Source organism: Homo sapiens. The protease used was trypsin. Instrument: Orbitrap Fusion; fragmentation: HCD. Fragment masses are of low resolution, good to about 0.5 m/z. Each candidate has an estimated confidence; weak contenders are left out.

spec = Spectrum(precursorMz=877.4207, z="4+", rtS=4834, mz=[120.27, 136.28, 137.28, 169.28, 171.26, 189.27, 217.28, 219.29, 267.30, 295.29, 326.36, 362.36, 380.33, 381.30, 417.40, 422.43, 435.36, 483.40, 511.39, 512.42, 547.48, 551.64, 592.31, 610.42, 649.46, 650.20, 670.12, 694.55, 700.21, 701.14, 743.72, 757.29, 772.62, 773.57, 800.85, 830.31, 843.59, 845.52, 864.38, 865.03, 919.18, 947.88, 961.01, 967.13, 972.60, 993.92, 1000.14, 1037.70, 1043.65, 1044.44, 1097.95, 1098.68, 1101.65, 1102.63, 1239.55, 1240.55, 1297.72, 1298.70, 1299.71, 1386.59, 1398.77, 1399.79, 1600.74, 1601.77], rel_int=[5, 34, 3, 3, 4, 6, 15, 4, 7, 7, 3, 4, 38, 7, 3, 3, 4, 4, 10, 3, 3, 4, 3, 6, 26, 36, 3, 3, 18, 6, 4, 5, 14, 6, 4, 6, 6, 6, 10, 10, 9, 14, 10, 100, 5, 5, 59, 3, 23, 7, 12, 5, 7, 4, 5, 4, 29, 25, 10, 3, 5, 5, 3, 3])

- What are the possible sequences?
  #1 TDYMVGSYGPRAEEYEFLTPVEEAPKGMLAR (prob. 0.99)

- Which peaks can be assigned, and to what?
  380.33 b3, 650.20 b12^2+, 136.28 imm(Y), 1297.72 y12, 649.46 b6-18 or y12^2+, 1043.65 y28^3+ or a10, 700.21 y13^2+, 217.28 b2, 947.88 y25^3+, 772.62 y7, 1097.95 y29^3+, 864.38 y23^3+, 511.39 b4, 1101.65 y10, 381.30 b3 isotope, 843.59 y8, 773.57 y7 isotope, 830.31 y15^2+, 189.27 a2, 610.42 b5, 972.60 y9, 1398.77 y13, 120.27 imm(F), 551.64 y10^2+, 1102.63 y10 isotope, 362.36 b3-18, 592.31 b5-18, 512.42 b4 isotope, 422.43 y8^2+, 547.48 y5